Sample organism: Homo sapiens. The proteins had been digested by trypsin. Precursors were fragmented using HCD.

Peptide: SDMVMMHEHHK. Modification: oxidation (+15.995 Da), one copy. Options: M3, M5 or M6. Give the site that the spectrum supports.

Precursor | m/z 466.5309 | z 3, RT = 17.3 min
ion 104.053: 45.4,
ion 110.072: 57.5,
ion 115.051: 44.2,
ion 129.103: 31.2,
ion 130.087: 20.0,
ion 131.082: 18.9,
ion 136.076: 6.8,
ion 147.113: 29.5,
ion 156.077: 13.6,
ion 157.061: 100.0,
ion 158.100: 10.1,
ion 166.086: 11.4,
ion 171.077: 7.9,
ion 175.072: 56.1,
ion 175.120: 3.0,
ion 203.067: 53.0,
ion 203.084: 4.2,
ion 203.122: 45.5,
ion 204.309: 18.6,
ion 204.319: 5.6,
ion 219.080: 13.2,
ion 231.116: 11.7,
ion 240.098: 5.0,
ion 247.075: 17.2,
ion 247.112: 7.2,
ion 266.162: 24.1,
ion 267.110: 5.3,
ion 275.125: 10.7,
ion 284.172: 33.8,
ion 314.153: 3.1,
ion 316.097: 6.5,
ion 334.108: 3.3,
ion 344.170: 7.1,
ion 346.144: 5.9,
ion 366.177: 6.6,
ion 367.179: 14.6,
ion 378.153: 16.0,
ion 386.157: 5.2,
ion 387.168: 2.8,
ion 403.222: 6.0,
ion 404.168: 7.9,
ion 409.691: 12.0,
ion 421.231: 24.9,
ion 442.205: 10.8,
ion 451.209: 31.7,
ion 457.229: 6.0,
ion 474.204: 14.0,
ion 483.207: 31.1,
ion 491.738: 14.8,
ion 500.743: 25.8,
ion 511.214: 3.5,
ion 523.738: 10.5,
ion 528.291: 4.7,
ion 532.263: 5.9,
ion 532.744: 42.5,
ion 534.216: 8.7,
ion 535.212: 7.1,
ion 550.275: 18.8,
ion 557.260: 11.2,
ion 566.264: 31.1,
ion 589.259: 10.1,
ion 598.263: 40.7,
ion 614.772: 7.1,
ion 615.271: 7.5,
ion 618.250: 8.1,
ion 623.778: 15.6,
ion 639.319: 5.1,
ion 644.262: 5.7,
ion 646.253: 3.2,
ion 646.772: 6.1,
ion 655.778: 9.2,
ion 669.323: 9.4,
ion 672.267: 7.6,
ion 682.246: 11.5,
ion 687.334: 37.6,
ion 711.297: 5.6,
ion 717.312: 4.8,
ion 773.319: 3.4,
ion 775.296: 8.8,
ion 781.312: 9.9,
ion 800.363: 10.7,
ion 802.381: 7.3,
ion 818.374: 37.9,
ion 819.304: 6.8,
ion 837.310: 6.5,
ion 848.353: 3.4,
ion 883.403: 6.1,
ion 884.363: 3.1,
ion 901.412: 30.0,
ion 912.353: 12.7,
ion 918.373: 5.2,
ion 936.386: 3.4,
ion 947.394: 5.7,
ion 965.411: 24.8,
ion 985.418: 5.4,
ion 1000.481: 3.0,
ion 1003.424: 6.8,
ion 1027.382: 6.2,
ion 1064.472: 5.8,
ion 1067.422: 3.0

Placement on M5 fits y6++ at 409.691 and y6 at 818.374; placement on M6 does not. The assignment to M5 agrees with y7++ at 483.207, y8++ at 532.744 and y7 at 965.411, while the assignment to M3 does not. The modified site is M5, giving SDMVM[Oxidation]MHEHHK.

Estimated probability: 0.99
Peak identities:
110.072  immonium H
175.072  a2
203.067  b2
203.122  int(MV-CO)
104.053  immonium M
532.744  y8++
598.263  y9++
818.374  y6
687.334  y5
284.172  y2
451.209  y7-CH4SO++
129.103  y1-H2O
566.264  y9-CH4SO++
483.207  y7++
901.412  y7-CH4SO
147.113  y1
500.743  y8-CH4SO++
421.231  y3
965.411  y7
266.162  y2-H2O
130.087  y1-NH3
550.275  y4
247.075  int(DM)
378.153  int(MVM[Oxidation])
623.778  y10-CH4SO++
474.204  y7-H2O++
219.080  int(DM-CO)
409.691  y6++
231.116  int(MV)
800.363  y6-H2O
275.125  int(HH)
523.738  y8-H2O++
589.259  y9-H2O++
669.323  y5-H2O
655.778  y10++
404.168  int(HEH)
247.112  int(VM[Oxidation])
344.170  y5++
535.212  int(MHEH)
316.097  b3-H2O
646.772  y10-H2O++
403.222  y3-H2O
346.144  int(DMV)
532.263  y4-H2O
1064.472  y8
947.394  y7-H2O
267.110  int(HE)
386.157  int(HEH-H2O)
334.108  b3
1000.481  y8-CH4SO